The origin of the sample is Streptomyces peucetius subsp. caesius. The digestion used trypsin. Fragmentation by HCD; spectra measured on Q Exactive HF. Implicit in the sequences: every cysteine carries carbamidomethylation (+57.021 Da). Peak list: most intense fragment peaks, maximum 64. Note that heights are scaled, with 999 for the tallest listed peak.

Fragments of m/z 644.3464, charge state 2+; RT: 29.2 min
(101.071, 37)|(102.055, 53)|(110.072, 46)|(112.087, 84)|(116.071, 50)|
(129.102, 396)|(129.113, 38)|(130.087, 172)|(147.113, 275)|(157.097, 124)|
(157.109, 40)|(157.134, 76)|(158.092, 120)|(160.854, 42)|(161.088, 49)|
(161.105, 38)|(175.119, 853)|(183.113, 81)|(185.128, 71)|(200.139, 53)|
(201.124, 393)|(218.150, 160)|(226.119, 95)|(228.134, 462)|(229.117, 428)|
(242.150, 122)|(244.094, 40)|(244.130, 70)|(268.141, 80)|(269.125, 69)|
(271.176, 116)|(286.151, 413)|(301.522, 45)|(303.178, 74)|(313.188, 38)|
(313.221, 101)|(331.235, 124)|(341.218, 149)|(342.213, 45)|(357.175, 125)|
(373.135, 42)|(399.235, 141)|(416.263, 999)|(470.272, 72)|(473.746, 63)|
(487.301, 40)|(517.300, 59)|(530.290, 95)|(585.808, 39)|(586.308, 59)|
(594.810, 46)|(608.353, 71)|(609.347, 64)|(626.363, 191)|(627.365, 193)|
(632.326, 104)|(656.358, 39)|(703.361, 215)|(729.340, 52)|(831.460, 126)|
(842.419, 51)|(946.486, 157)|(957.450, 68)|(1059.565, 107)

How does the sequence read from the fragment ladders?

From precursor m/z 644.3464 and charge 2+, the neutral mass comes to 1286.678 Da.

y-ion series, C-terminus onward, starting at 19.018 (water plus a proton):
y1 147.113: +128.095 = K
y2 218.150: +71.037 = A
y3 331.235: +113.085 = L/I
y 517.300: +186.065 = a mass that would fit W, or A + D, or E + G
y 632.326: +115.026 = D
y 703.361: +71.035 = A
y 831.460: +128.099 = K
y 946.486: +115.026 = D
y 1059.565: +113.079 = L/I
Final y -> MH+: 228.12 = a mass that would fit D + L/I, or E + V

Starting from a proton (1.007), the b series reads from the N-terminus:
b2 229.117: +228.110 = a mass that would fit D + L/I, or E + V, or M + P
b 656.358: +427.241 = an unread stretch
b 842.419: +186.061 = a mass that would fit W, or A + D, or E + G
b 957.450: +115.031 = D
Between the last b ion and the whole peptide (MH+ - H2O): 312.22 = an unread stretch

Across the two ladders, b 842.419 to the complement of y 517.300: 71.03 = A

Sequence with mass gaps: [228.110 Da]LDKADADLAK. Leu and Ile weigh the same, so both are written L.

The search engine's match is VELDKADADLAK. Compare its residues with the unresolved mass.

VE accounts for the 228.110 gap (calc. 228.111).
Its calculated mass is 1286.672 Da, and the precursor gives 1286.678.

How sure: 0.99
Peak identities: 147.113 (y1+); 218.150 (y2+); 331.235 (y3+); 517.300 (y5+); 632.326 (y6+); 703.361 (y7+); 831.460 (y8+); 946.486 (y9+); 473.746 (y9++); 1059.565 (y10+); 530.290 (y10++); 594.810 (y11++); 229.117 (b2+); 656.358 (b6+); 842.419 (b8+); 957.450 (b9+); 129.102 (y1-H2O+); 130.087 (y1-NH3+); 200.139 (y2-H2O+); 313.221 (y3-H2O+); 585.808 (y11-H2O++); 201.124 (a2+); 373.135 (int(ADAD)); 102.055 (imm(E))